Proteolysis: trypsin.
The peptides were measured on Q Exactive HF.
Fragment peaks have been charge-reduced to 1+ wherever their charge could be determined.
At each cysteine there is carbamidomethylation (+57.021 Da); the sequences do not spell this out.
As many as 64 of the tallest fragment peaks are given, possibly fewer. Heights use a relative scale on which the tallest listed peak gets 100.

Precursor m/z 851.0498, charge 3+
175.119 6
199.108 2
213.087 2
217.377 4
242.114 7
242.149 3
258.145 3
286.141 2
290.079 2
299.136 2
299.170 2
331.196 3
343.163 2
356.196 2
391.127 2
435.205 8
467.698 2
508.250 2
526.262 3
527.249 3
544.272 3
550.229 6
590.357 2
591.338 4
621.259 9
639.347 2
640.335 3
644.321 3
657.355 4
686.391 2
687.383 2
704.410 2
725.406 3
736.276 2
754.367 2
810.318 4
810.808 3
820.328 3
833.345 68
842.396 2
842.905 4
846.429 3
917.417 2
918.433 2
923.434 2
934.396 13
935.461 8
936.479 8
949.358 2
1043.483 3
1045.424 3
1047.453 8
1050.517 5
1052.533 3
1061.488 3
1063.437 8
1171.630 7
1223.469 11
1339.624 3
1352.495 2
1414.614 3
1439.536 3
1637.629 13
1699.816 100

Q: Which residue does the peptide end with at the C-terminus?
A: That is lysine (K).

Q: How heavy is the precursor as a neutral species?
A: Take the m/z, subtract 1.00728, multiply what remains by 3, and you get 2550.128 Da.

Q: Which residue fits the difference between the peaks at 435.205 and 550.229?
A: The residue matching the gap of 115.024 is aspartate (D), residue mass 115.027.

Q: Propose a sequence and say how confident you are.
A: STAVNAILGSPTSECETPDADCQK (very strong, 99%)

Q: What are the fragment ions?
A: int PT (199.108) | int PD (213.087) | b3-H2O (242.114) | y2-NH3 (258.145) | int SPT (286.141) | int EC (290.079) | int NAI (299.170) | int GSPT (343.163) | int CET (391.127) | y3 (435.205) | y8²⁺ (467.698) | b6-H2O (526.262) | b6-NH3 (527.249) | b6 (544.272) | y4 (550.229) | y5 (621.259) | b7-H2O (639.347) | b7-NH3 (640.335) | b7 (657.355) | y14-H2O²⁺ (810.318) | y14-NH3²⁺ (810.808) | y7 (833.345) | y8 (934.396) | y9-H2O (1045.424) | y9 (1063.437) | y10 (1223.469) | y11 (1352.495) | y12 (1439.536) | y14 (1637.629)